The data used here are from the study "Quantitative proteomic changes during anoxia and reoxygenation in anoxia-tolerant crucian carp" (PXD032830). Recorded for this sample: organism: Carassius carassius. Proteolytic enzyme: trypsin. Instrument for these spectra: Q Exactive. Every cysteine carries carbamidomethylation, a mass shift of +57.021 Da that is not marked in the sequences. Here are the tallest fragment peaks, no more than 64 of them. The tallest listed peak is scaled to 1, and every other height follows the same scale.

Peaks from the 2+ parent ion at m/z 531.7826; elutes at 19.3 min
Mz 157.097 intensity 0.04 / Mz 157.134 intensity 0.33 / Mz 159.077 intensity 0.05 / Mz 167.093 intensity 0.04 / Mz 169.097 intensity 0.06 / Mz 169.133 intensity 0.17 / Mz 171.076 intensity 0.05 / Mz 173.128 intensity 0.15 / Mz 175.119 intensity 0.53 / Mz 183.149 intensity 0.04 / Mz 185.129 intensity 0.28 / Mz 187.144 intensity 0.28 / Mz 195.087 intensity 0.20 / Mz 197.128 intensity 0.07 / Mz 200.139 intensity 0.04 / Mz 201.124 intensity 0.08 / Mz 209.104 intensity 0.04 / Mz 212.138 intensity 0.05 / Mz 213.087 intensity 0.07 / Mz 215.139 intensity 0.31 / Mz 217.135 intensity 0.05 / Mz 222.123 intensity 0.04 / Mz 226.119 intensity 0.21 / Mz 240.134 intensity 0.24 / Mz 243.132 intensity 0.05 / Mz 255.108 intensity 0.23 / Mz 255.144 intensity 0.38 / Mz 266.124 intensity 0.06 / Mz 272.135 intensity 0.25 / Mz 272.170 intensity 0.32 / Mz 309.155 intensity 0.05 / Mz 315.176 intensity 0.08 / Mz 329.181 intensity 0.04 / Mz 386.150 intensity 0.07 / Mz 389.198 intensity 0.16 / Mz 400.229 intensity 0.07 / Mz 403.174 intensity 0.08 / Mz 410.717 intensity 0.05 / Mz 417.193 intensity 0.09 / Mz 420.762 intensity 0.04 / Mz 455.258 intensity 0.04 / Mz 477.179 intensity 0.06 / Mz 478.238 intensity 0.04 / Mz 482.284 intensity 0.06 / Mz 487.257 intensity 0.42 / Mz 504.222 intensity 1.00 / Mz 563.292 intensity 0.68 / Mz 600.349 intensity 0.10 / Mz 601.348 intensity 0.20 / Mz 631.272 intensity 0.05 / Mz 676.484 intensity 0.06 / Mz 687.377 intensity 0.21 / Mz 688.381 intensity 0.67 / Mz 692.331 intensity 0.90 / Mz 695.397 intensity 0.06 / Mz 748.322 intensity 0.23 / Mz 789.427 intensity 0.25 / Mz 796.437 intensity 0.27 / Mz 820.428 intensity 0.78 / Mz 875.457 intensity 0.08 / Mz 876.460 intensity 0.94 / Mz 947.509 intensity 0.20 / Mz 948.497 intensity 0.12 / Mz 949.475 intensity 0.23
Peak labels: {"y1": 175.119, "a2": 215.139, "b2": 243.132, "y2-NH3": 255.144, "y2": 272.170, "y3": 400.229, "y6++": 410.717, "y4": 563.292, "y5": 692.331, "y6": 820.428, "y7": 949.475}
Candidate sequences: {"IEKEYQPR": "99%"}
PTMs: none
Molecular formula: C47H75N13O15
Monoisotopic mass: 1061.5506 Da
Intensity explained: 33%
Precursor neutral mass: 1061.551 Da